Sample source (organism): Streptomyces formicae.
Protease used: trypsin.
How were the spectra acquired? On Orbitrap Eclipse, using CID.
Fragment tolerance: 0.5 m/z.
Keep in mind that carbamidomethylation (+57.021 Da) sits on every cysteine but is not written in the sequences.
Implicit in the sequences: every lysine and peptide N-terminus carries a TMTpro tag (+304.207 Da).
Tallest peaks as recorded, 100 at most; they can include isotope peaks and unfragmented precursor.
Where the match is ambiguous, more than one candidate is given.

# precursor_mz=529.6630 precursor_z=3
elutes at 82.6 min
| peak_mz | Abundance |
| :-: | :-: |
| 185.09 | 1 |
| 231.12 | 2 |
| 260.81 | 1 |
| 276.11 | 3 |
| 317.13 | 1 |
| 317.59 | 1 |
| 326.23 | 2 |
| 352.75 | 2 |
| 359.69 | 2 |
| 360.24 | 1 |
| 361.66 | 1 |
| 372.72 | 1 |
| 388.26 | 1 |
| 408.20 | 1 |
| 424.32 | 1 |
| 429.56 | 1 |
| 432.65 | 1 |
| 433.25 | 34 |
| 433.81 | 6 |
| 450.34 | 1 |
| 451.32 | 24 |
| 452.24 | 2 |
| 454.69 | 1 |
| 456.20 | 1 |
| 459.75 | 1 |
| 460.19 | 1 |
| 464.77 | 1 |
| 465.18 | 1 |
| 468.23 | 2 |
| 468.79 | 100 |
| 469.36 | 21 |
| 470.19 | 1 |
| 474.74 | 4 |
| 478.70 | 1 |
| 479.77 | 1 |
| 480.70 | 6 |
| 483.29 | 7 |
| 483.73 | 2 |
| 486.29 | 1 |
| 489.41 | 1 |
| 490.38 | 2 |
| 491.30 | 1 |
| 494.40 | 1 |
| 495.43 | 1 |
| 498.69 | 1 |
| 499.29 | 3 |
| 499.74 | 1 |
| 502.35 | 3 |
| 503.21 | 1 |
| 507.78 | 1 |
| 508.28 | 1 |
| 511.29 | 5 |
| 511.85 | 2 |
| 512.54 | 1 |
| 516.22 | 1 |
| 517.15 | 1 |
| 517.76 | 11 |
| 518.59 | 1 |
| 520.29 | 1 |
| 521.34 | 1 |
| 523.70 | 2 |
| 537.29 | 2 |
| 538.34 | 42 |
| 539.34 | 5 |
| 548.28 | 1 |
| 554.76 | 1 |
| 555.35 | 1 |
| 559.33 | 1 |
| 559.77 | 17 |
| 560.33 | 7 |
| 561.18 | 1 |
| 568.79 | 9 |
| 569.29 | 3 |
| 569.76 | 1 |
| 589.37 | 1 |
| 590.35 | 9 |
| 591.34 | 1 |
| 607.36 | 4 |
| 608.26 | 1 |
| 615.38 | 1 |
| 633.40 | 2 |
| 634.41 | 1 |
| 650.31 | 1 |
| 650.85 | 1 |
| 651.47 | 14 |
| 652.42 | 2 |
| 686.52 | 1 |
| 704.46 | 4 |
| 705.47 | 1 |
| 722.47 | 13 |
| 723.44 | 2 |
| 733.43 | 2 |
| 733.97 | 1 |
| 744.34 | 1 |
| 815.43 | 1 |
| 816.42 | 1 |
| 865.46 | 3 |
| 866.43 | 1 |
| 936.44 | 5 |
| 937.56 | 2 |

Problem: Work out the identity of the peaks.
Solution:
- 433.25: b1 or y5(2+)
- 451.32: y1
- 452.24: y1 isotope
- 468.79: y6(2+) or b6(2+)
- 523.70: precursor-18(3+)
- 538.34: y2
- 539.34: y2 isotope
- 559.77: b8-18(2+)
- 568.79: b8(2+) or y8-18(2+)
- 651.47: y3
- 652.42: y3 isotope
- 704.46: b4-18
- 705.47: b4-18 isotope
- 722.47: b4
- 723.44: b4 isotope
- 865.46: y5
- 866.43: y5 isotope

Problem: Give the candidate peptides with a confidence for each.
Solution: QFAATLLSK - almost certain, 99%

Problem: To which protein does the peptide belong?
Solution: ABC transport protein BldKB (KY5_5222c, A0A291QEL2), residues 581 to 589.

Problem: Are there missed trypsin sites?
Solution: No missed cleavages.